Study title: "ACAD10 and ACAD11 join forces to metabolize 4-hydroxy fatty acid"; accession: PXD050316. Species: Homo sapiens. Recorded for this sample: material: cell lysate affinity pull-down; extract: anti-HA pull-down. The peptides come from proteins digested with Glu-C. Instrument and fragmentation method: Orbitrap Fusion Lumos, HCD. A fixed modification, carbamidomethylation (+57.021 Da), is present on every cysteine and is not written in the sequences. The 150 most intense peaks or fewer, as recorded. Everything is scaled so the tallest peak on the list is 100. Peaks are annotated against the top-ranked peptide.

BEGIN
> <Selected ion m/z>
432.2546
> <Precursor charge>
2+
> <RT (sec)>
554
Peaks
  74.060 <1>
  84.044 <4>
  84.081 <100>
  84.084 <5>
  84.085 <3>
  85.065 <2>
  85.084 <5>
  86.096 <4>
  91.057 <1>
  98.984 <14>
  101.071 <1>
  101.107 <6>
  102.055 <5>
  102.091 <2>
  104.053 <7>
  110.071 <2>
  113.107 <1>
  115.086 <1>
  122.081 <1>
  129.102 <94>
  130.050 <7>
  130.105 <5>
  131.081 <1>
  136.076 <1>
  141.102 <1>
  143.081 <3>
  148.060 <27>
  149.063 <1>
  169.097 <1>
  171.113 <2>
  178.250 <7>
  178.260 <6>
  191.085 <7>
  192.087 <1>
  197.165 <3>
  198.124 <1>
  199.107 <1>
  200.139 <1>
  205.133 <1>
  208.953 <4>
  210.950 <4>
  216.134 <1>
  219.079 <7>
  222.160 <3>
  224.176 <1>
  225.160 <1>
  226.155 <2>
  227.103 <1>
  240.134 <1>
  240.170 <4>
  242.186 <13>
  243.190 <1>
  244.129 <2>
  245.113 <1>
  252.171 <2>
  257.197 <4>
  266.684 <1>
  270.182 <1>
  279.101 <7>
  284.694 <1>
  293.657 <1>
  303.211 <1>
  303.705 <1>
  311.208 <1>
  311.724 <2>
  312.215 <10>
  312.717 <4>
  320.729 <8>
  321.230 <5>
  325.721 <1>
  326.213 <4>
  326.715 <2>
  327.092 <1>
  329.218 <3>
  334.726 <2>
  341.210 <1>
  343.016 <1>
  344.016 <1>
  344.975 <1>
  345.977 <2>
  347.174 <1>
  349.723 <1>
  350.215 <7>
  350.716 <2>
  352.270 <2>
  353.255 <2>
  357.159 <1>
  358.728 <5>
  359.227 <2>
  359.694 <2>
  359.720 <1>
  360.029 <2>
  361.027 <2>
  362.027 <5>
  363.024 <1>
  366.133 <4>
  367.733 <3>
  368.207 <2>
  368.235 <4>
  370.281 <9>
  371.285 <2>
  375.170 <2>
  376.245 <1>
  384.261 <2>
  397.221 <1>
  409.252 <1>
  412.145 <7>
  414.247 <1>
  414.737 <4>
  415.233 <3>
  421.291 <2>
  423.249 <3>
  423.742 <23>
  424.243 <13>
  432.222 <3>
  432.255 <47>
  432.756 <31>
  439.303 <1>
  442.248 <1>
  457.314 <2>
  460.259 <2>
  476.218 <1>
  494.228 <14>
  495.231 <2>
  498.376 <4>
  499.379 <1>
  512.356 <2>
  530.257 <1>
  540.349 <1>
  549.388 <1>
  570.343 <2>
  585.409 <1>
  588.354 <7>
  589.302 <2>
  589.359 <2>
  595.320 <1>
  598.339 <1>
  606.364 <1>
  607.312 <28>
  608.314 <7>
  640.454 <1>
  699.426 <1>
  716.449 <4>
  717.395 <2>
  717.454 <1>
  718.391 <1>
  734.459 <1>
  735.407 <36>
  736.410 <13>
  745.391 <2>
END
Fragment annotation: y1 +E (148.060); y2 +M (279.101); y3 +S (366.133); y4 +K (494.228); y5 +L (607.312); y6 +K (735.407); y6 2+ (368.207); b2 +KK (257.197); b3 +L (370.281); b4 +K (498.376); b5 +S (585.409); b6 +M (716.449); b6 2+ (358.728); y1-H2O (130.050); y4-H2O (476.218); y5-H2O (589.302); y6-H2O (717.395); y6-NH3 2+ (359.694); b2-NH3 (240.170); b3-H2O (352.270); b3-NH3 (353.255); b5-NH3 2+ (284.694); b6-NH3 (699.426); b6-H2O 2+ (349.723); b6-NH3 2+ (350.215); a1 (101.107); prec-H2O 2+ (423.249); prec-NH3 2+ (423.742); prec 2+ (432.255); LKS-H2O internal (311.208); LKS internal (329.218); KSM internal (347.174); KLKS internal (457.314); LKSM internal (460.259); immonium E-H2O (84.044); immonium K-NH3 (84.081); immonium L/I (86.096); immonium E (102.055); immonium M (104.053); y1 13C (149.063); b6-NH3 2+ 13C (350.716); b6 2+ 13C (359.227); b3 13C (371.285); prec-NH3 2+ 13C (424.243); prec 2+ 13C (432.756); y4 13C (495.231); b4 13C (499.379); y5 13C (608.314); b6 13C (717.454); y6 13C (736.410)
Match: KKLKSME (very strong)
Chemical formula: C37H70N10O11S | Calculated mass: 862.4946 Da | Precursor error: +0.0 ppm | Intensity explained: 58% | From protein: Myosin-9 (MYH9, P35579) | Position in protein: 1673-1679 | Species: Homo sapiens | Observed mass: 862.495 Da | Order taken from the database: none